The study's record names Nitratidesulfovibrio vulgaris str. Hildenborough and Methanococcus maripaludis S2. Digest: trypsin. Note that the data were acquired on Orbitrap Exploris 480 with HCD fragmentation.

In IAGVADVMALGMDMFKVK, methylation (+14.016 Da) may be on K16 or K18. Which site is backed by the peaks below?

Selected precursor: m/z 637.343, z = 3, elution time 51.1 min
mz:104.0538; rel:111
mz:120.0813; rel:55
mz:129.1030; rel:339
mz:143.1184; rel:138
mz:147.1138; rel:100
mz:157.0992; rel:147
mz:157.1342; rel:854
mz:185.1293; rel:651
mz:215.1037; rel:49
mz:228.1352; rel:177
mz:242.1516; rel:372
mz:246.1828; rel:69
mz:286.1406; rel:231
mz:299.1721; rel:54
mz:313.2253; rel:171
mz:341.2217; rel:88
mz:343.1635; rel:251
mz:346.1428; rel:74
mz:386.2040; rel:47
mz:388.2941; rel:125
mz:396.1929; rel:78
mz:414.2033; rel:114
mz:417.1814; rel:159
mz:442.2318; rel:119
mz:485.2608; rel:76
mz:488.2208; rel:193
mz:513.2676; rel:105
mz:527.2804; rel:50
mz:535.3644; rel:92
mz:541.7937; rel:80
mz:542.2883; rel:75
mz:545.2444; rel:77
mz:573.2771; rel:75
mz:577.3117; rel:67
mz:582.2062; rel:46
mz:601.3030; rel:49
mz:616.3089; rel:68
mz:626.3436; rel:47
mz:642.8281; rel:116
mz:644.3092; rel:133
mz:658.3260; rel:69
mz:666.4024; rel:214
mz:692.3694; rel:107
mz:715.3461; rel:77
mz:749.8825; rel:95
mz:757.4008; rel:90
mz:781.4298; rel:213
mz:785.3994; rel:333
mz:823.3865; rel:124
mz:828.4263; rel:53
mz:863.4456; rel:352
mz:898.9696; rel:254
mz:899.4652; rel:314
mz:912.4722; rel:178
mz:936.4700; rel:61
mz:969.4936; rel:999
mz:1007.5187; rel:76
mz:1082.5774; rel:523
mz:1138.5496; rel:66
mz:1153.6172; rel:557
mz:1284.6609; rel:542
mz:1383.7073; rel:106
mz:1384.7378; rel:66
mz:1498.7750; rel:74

Site: K16. Peptide: IAGVADVMALGMDMFK(me)VK. There is a fit between y1 at 147.1138 and y2 at 246.1828 and K16, and none between y1 at 147.1138 and y2 at 246.1828 and K18.

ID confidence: high
Fragment matches: y8 = 969.4936, a2 = 157.1342, b2 = 185.1293, y10 = 1153.6172, y11 = 1284.6609, y9 = 1082.5774, b3 = 242.1516, y16 2+ = 863.4456, y1-H2O = 129.1030, y14 2+ = 785.3994, y17 2+ M+1 = 899.4652, y17 2+ = 898.9696, int. GVAD = 343.1635, int. VAD = 286.1406, y5 = 666.4024, y6 = 781.4298, y7 = 912.4722, int. AGV = 228.1352, a4 = 313.2253, int. ADVM = 417.1814, int. GV = 157.0992, y3 = 388.2941, y11 2+ = 642.8281, immonium M = 104.0538, y12 2+ = 692.3694, y1 = 147.1138, y13 2+ = 749.8825, y4 = 535.3644, b8 = 757.4008, b4 = 341.2217, y9 2+ = 541.7937, int. DVM = 346.1428, y2 = 246.1828, y10 2+ = 577.3117, immonium F = 120.0813, int. AGVA = 299.1721, b9 = 828.4263, b6 = 527.2804, int. DV = 215.1037